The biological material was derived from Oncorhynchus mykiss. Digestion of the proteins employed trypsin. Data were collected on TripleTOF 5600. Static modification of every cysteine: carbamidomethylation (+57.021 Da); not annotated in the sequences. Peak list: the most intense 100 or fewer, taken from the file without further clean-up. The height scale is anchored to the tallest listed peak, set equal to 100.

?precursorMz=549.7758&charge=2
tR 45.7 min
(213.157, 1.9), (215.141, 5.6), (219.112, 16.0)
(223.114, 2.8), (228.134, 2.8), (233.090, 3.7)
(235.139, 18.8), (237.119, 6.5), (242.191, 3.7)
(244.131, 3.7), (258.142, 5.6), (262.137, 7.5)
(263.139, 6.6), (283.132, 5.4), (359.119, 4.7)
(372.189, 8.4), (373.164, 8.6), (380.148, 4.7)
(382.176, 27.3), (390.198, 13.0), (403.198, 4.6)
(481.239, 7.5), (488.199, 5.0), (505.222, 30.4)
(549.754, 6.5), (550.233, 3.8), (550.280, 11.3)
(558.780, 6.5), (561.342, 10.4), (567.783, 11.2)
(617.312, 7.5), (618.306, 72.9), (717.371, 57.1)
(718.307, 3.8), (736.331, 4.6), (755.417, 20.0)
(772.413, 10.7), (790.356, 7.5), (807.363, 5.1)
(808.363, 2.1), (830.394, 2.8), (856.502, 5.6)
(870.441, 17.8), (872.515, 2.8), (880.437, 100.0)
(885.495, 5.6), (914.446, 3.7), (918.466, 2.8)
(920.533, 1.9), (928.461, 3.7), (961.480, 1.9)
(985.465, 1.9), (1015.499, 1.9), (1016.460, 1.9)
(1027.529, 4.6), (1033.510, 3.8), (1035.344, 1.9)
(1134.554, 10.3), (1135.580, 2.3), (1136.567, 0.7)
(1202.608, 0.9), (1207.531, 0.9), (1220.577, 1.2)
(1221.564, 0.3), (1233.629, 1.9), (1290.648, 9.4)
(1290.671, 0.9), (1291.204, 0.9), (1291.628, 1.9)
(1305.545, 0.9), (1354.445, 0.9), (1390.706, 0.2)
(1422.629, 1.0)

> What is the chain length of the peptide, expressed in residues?
It contains 9 residues.

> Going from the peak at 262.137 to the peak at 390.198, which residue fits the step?
The residue matching the gap of 128.061 is glutamine (Q), residue mass 128.059.

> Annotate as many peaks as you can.
int(VI) (213.157), b2+ (219.112), y2-H2O+ (244.131), y2+ (262.137), int(YV) (263.139), int(DQD) (359.119), y3-H2O+ (372.189), y3-NH3+ (373.164), b3+ (382.176), y3+ (390.198), b4+ (481.239), y4-NH3+ (488.199), y4+ (505.222), y5+ (618.306), y6+ (717.371), y7+ (880.437), y8+ (1027.529)

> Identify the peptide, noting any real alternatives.
AFYVIDQDK - 99%

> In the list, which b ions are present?
b2, b3 and b4.